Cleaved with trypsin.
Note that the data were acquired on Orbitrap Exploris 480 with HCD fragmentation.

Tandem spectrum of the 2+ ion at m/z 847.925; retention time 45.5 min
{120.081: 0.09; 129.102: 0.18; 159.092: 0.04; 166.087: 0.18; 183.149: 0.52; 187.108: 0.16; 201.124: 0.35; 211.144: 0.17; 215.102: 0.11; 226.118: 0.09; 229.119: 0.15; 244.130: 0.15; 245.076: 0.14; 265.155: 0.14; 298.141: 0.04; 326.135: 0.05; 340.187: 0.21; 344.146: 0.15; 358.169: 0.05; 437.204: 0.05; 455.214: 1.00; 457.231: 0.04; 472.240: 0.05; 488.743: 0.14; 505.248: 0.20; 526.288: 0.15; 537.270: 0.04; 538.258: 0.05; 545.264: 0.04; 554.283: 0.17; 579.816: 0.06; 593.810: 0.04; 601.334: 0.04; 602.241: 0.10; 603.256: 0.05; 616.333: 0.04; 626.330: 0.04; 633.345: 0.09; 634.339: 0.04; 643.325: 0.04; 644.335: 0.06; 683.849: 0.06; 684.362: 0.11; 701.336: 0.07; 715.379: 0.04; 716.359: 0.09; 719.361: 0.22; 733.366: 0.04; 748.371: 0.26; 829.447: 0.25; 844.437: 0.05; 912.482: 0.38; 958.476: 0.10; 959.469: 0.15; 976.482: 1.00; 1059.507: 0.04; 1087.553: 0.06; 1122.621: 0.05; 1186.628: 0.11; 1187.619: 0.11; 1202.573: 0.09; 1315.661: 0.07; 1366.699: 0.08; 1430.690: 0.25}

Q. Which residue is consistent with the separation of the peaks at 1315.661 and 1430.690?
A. The two peaks differ by 115.029; this matches aspartate (D), residue mass 115.027.

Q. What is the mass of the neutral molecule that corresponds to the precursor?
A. 1693.835 Da; that is (m/z − 1.00728) times 2.

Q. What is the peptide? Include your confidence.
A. DIDKPFLM[+15.9949]PIEDVF
Estimated confidence: 99%
Also possible: none in contention

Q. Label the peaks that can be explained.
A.
y1	166.087
y2	265.155
y6	719.361
b2	229.119
b3	344.146
b4	472.240
b6	716.359
b7	829.447
b8	976.482
b8²⁺	488.743
b9²⁺	537.270
b10	1186.628
b10²⁺	593.810
b11	1315.661
b12	1430.690
b3-H2O	326.135
b4-NH3	455.214
b8-CH4SO	912.482
b8-H2O	958.476
b10-CH4SO	1122.621
a2	201.124
int PI-CO	183.149
int DV-CO	187.108
int PI	211.144
int DV	215.102
int DK	244.130
int ED	245.076
int PIE	340.187
int IEDV	457.231
int PFLM[+15.9949]	505.248
int PIEDV	554.283
imm. F	120.081

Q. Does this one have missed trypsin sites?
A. Zero missed sites.

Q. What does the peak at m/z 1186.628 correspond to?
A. mz=1186.628; ion=b10; description=the first 10 residues (DIDKPFLMPI), charge 1+